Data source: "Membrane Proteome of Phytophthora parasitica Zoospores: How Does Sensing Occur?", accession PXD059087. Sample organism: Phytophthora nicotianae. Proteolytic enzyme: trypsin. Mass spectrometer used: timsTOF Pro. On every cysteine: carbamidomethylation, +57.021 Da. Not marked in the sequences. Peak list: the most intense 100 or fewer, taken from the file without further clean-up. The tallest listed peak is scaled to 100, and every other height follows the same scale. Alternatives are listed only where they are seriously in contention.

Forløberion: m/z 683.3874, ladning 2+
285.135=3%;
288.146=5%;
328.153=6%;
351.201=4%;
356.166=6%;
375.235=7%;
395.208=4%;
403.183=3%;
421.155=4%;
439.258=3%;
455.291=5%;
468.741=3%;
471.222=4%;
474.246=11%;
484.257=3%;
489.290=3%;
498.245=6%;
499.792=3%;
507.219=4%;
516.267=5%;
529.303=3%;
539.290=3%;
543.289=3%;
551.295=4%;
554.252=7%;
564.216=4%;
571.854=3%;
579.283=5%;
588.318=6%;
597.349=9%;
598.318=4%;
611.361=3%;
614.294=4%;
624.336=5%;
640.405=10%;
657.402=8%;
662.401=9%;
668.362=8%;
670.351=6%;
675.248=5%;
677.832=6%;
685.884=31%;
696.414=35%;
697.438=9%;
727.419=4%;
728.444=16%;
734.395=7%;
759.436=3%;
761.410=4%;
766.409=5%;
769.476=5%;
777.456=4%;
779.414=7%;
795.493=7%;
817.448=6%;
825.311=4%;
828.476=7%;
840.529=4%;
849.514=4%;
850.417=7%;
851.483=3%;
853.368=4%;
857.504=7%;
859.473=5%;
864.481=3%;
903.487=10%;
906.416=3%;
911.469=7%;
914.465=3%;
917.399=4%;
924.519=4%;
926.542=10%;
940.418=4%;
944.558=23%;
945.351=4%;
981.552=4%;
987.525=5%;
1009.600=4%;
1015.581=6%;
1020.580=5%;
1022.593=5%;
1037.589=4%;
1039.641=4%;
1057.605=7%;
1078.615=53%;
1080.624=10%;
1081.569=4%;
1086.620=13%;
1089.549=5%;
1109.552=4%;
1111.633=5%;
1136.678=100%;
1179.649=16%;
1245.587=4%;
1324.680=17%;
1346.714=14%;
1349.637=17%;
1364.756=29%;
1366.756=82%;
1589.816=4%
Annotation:
y9 1078.615
y6 696.414
y10 1179.649
y5 597.349
y7 795.493
b6 670.351
y8 981.552
y7-H2O 777.456
b8-H2O 864.481
y4 484.257
Proposed peptide: SVTPWVVLTAHR (secure)
Mods: none | Chemical formula: C63H100N18O16 | Mass error: +2.8 ppm | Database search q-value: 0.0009 | Stretches of unproven order: S1-V2, T9-R12